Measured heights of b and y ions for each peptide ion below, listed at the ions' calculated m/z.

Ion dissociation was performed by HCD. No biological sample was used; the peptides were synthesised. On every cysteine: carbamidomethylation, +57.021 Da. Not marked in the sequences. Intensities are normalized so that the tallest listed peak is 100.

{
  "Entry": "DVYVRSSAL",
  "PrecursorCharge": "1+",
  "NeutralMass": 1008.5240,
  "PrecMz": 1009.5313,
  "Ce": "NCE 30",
  "peak_list": [[894.504, 100, "y8+"], [378.166, 36, "b3+"], [633.336, 26, "b5+"], [477.234, 13, "b4+"], [533.304, 11, "y5+"], [878.437, 10, "b8+"], [215.103, 9, "b2+"], [632.373, 8, "y6+"], [720.367, 8, "b6+"], [795.436, 4, "y7+"]]
}

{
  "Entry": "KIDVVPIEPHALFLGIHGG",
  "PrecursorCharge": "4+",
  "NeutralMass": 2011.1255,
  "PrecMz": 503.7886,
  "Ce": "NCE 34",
  "peak_list": [[456.282, 100, "b4+"], [270.120, 51, "y3+"], [555.350, 33, "b5+"], [559.809, 31, "y11++"], [729.399, 31, "y14++"], [486.602, 20, "y14+++"], [511.283, 20, "y10++"], [440.225, 19, "y5+"], [357.213, 15, "b3+"], [553.309, 11, "y6+"], [700.378, 11, "y7+"], [730.419, 11, "b13++"], [1118.611, 10, "y11+"], [884.499, 9, "y9+"], [624.330, 7, "y12++"], [813.462, 7, "y8+"], [600.343, 6, "b11++"], [680.872, 6, "y13++"], [341.191, 4, "y10+++"], [656.885, 4, "b12++"], [277.158, 3, "y6++"], [564.824, 3, "b10++"], [242.186, 2, "b2+"], [326.705, 2, "b6++"], [652.403, 2, "b6+"], [1021.558, 2, "y10+"]]
}

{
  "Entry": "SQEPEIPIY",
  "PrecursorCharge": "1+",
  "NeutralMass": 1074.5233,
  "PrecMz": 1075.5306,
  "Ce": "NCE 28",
  "peak_list": [[684.320, 100, "b6+"], [392.218, 52, "y3+"], [571.236, 34, "b5+"], [345.140, 27, "b3+"], [731.397, 21, "y6+"], [216.098, 9, "b2+"], [505.302, 9, "y4+"], [894.457, 7, "b8+"], [781.373, 5, "b7+"], [442.193, 4, "b4+"], [295.165, 2, "y2+"], [860.440, 2, "y7+"]]
}

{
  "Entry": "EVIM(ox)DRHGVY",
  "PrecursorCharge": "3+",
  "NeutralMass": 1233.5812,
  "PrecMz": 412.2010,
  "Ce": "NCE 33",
  "peak_list": [[182.081, 100, "y1+"], [503.742, 71, "y8++"], [447.200, 60, "y7++"], [746.358, 36, "y6+"], [893.393, 19, "y7+"], [631.331, 14, "y5+"], [281.150, 12, "y2+"], [373.683, 7, "y6++"], [475.230, 7, "y4+"], [229.118, 5, "b2+"], [316.169, 5, "y5++"], [553.277, 5, "y9++"]]
}

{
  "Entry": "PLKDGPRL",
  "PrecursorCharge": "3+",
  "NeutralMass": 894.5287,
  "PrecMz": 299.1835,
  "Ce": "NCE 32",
  "peak_list": [[442.277, 100, "y4+"], [557.304, 55, "y5+"], [385.256, 19, "y3+"], [685.399, 18, "y6+"], [288.203, 13, "y2+"], [343.203, 10, "y6++"], [193.132, 7, "y3++"], [211.144, 6, "b2+"], [227.637, 3, "b4++"], [132.102, 1, "y1+"], [454.266, 1, "b4+"]]
}

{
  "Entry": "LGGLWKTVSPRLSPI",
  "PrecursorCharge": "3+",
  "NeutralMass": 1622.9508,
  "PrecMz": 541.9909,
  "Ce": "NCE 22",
  "peak_list": [[698.409, 100, "b13++"], [698.919, 70, "y12++"], [755.941, 65, "y14++"], [756.440, 54, "b7+"], [727.430, 40, "y13++"], [229.155, 29, "y2+"], [769.457, 26, "y7+"], [642.377, 22, "y11++"], [682.425, 21, "y6+"], [171.113, 11, "b2+"], [132.102, 7, "y1+"], [228.134, 6, "b3+"], [385.232, 6, "y7++"], [471.774, 6, "b9++"], [527.298, 5, "b5+"], [655.393, 5, "b6+"], [855.509, 5, "b8+"], [428.258, 4, "b8++"], [654.893, 4, "b12++"], [316.187, 3, "y3+"], [341.218, 3, "b4+"], [341.716, 3, "y6++"], [378.724, 3, "b7++"], [549.338, 3, "y10++"], [868.525, 3, "y8+"], [969.573, 3, "y9+"], [434.766, 2, "y8++"], [485.290, 2, "y9++"], [942.541, 2, "b9+"]]
}

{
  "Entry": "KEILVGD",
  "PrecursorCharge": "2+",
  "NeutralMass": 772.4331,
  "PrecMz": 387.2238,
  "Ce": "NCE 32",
  "peak_list": [[134.045, 100, "y1+"], [191.066, 70, "y2+"], [484.313, 36, "b4+"], [371.229, 27, "b3+"], [258.145, 20, "b2+"], [583.381, 10, "b5+"], [290.135, 5, "y3+"], [640.403, 1, "b6+"]]
}

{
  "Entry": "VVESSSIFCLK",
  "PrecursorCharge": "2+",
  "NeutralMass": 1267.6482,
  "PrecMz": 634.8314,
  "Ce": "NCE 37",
  "peak_list": [[567.296, 100, "y4+"], [199.144, 93, "b2+"], [420.228, 82, "y3+"], [1070.519, 45, "y9+"], [941.476, 39, "y8+"], [260.197, 30, "y2+"], [767.412, 23, "y6+"], [854.444, 22, "y7+"], [680.380, 19, "y5+"], [147.113, 17, "y1+"], [328.187, 10, "b3+"], [1169.587, 5, "y10+"], [585.297, 2, "y10++"], [415.219, 1, "b4+"]]
}

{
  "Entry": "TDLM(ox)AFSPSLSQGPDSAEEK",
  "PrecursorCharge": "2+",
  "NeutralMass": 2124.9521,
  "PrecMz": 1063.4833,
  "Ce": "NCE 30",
  "peak_list": [[1344.628, 100, "y13+"], [832.368, 62, "y8+"], [1431.660, 57, "y14+"], [1047.459, 44, "y10+"], [330.166, 42, "b3+"], [477.201, 36, "b4+"], [548.238, 32, "b5+"], [775.347, 24, "y7+"], [563.267, 23, "y5+"], [1578.728, 19, "y15+"], [695.307, 17, "b6+"], [782.339, 16, "b7+"], [217.082, 11, "b2+"], [1160.543, 11, "y11+"], [1649.765, 11, "y16+"], [1247.575, 9, "y12+"], [476.235, 8, "y4+"], [960.427, 8, "y9+"], [1650.732, 8, "b16+"], [405.198, 6, "y3+"], [147.113, 3, "y1+"], [276.155, 3, "y2+"], [678.294, 2, "y6+"], [1796.801, 2, "y17+"]]
}

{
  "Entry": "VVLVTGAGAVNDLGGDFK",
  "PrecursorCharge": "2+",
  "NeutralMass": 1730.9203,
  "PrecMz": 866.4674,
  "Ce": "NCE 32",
  "peak_list": [[199.144, 100, "b2+"], [312.228, 100, "b3+"], [1092.532, 56, "y11+"], [1321.638, 55, "y14+"], [1220.591, 49, "y13+"], [865.405, 35, "y8+"], [523.251, 28, "y5+"], [636.335, 28, "y6+"], [964.473, 23, "y9+"], [1163.569, 18, "y12+"], [1035.510, 16, "y10+"], [294.181, 14, "y2+"], [411.297, 14, "b4+"], [751.362, 14, "y7+"], [1420.707, 13, "y15+"], [466.230, 7, "y4+"], [512.344, 6, "b5+"], [661.323, 5, "y14++"], [147.113, 4, "y1+"], [409.208, 4, "y3+"], [640.403, 4, "b7+"], [768.461, 4, "b9+"], [1533.791, 4, "y16+"], [697.424, 2, "b8+"], [610.799, 1, "y13++"]]
}